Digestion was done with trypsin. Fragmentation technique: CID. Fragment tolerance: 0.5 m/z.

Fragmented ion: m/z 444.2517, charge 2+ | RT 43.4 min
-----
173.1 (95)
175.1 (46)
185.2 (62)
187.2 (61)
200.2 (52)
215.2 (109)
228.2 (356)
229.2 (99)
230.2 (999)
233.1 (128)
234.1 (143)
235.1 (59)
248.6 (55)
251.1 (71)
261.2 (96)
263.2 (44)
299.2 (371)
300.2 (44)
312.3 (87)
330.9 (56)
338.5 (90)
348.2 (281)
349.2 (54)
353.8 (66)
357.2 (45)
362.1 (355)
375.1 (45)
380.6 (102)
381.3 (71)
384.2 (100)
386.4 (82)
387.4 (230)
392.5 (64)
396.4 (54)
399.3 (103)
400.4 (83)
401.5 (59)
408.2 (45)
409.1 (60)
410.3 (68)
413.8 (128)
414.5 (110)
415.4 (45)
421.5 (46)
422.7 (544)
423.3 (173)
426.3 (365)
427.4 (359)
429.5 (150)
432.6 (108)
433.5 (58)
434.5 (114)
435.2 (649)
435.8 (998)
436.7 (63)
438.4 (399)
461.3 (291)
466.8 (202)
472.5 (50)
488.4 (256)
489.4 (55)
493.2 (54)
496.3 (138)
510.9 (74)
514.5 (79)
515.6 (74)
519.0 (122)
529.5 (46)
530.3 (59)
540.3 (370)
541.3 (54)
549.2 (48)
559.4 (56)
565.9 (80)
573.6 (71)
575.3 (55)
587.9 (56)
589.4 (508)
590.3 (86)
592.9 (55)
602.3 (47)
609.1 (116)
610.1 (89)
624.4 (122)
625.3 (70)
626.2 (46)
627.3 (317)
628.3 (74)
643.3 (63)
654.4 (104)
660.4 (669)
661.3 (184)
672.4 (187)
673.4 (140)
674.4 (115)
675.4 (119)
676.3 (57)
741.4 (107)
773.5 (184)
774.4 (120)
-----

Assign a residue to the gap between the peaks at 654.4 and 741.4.
The observed gap, 87.0, agrees with the residue mass of serine (S), 87.0.

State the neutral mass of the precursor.
Taking the proton mass 1.00728 off the m/z and then multiplying by 2 gives 886.489 Da.

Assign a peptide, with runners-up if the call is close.
(carb)-AIAQLNSK
ID confidence: good, 90%

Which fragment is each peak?
234.1 (y2); 348.2 (y3); 461.3 (y4); 589.4 (y5); 660.4 (y6); 773.5 (y7); 387.4 (y7^2); 228.2 (b2); 299.2 (b3); 540.3 (b5); 654.4 (b6); 741.4 (b7); 643.3 (y6-NH3); 409.1 (b4-H2O); 410.3 (b4-NH3); 200.2 (a2); 399.3 (a4); 435.2 (precursor-H2O^2); 541.3 (b5 13C); 590.3 (y5 13C); 661.3 (y6 13C); 774.4 (y7 13C)